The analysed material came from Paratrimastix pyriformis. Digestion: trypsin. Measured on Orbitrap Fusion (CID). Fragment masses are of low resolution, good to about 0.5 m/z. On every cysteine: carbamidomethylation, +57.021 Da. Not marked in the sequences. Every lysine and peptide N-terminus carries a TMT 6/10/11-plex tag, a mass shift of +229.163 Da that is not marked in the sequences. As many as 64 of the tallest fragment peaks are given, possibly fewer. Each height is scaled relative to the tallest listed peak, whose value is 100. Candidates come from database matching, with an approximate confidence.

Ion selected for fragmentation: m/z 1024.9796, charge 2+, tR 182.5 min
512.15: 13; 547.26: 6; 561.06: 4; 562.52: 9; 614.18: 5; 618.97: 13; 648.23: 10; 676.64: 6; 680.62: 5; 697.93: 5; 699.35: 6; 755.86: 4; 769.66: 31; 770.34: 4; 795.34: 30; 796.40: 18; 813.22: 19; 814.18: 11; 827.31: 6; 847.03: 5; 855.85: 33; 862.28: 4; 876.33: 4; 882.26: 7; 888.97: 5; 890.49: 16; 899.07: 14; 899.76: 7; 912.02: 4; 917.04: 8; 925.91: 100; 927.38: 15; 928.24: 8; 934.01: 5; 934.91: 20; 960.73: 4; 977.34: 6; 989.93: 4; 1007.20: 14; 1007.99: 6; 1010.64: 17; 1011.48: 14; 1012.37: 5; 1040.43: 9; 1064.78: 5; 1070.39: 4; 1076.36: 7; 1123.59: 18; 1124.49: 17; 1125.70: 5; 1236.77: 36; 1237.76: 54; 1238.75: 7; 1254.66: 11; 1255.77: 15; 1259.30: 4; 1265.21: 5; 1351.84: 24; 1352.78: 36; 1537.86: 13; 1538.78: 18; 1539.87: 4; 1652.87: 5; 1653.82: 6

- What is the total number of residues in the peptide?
  Number of residues: 16.

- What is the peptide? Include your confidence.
  GMETFSQLLDWDGSAY
Match confidence: near certain

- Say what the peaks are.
  y5 512.15
b3 547.26
b4 648.23
b5 795.34
b5 13C 796.40
y7 813.22
y7 13C 814.18
b7 1010.64
b7 13C 1011.48
b8 1123.59
b9 1236.77
y11 1254.66
b10 1351.84
b11 1537.86
b12 1652.87
b12 13C 1653.82